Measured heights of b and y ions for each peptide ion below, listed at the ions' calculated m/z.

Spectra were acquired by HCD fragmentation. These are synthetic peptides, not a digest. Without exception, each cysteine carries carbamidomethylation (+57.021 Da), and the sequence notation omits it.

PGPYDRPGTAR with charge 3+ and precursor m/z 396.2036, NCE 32
(155.081,110) "b2"
(175.119,90) "y1"
(329.193,200) "y6++"
(386.707,70) "y7++"
(468.238,170) "y8++"
(501.278,120) "y5"
(516.765,400) "y9++"
(545.275,999) "y10++"

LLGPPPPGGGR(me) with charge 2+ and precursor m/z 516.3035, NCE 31
(189.135,40) "y1"
(227.175,100) "b2"
(229.130,20) "y5++"
(277.656,180) "y6++"
(284.197,50) "b3"
(326.182,480) "y7++"
(360.199,10) "y4"
(374.709,769) "y8++"
(403.219,90) "y9++"
(457.252,120) "y5"
(554.305,529) "y6"
(651.357,999) "y7"
(748.410,120) "y8"
(805.432,440) "y9"

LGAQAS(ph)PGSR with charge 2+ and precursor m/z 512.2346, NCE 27
(171.113,460) "b2"
(175.119,90) "y1"
(242.150,260) "b3"
(262.151,40) "y2"
(319.172,30) "y3"
(370.208,270) "b4"
(391.663,330) "y7++"
(416.225,999) "y4"
(427.182,340) "y8++"
(441.246,110) "b5"
(455.693,150) "y9++"
(583.224,360) "y5"
(654.261,749) "y6"
(782.319,130) "y7"
(853.356,160) "y8"
(910.378,549) "y9"

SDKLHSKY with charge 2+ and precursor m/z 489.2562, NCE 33
(182.081,726) "y1"
(203.066,250) "b2"
(291.156,45) "b5++"
(310.176,477) "y2"
(331.161,182) "b3"
(334.672,68) "b6++"
(388.227,636) "y6++"
(397.208,545) "y3"
(398.719,999) "b7++"
(444.245,500) "b4"
(445.740,204) "y7++"
(534.267,704) "y4"
(581.304,636) "b5"
(647.351,545) "y5"
(668.336,318) "b6"
(775.446,318) "y6"
(796.431,204) "b7"
(890.473,91) "y7"

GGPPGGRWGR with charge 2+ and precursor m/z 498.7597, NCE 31
(175.119,452) "y1"
(212.103,333) "b3"
(232.140,48) "y2"
(309.156,48) "b4"
(366.177,48) "b5"
(393.212,190) "y7++"
(418.220,238) "y3"
(441.738,999) "y8++"
(470.249,214) "y9++"
(579.300,166) "b7"
(688.364,143) "y6"
(785.417,619) "y7"
(822.401,285) "b9"